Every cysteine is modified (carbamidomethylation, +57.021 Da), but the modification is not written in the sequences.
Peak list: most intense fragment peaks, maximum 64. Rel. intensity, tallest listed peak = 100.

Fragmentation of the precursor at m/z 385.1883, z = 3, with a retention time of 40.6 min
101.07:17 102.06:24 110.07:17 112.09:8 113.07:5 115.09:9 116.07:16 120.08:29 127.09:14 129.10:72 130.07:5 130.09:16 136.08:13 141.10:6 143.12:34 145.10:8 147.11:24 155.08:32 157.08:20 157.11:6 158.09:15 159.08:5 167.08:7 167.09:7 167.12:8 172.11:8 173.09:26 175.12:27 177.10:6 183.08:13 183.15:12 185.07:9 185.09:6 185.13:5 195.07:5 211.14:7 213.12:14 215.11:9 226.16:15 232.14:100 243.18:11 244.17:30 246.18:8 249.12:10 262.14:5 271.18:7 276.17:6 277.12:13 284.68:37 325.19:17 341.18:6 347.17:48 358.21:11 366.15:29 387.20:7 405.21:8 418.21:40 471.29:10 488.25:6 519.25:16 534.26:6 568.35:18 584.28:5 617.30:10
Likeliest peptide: KFEETTADGR - 0.99
Mods: none; Elemental formula: C48H76N14O19; Mass error: +1.7 ppm; Intensity explained: 35%; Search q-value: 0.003; Precursor neutral mass: 1152.543 Da; Specificity: one end was not made by the enzyme; Order not fixed by the main ion series: K1-F2
Peaks accounted for:
175.12  y1
232.14  y2
347.17  y3
418.21  y4
519.25  y5
276.17  b2
405.21  b3
534.26  b4
157.11  y1-H2O
158.09  y1-NH3
215.11  y2-NH3
387.20  b3-H2O
617.30  b5-H2O
102.06  immonium E
112.09  immonium R-NH3
120.08  immonium F

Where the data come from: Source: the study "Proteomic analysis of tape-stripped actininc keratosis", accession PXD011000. Organism of origin: Homo sapiens. Tape-stripped stratum corneum; RapiGest extraction with sonication and heating, TCEP reduction, iodoacetamide alkylation, trypsin digestion, Oasis HLB desalting; label-free LC-MS/MS on Q Exactive. Sample details: material: skin stratum corneum (tape strip); clinical group: actinic keratosis lesion. Proteins were proteolysed with trypsin. MS2 spectra: HCD, acquired on Q Exactive.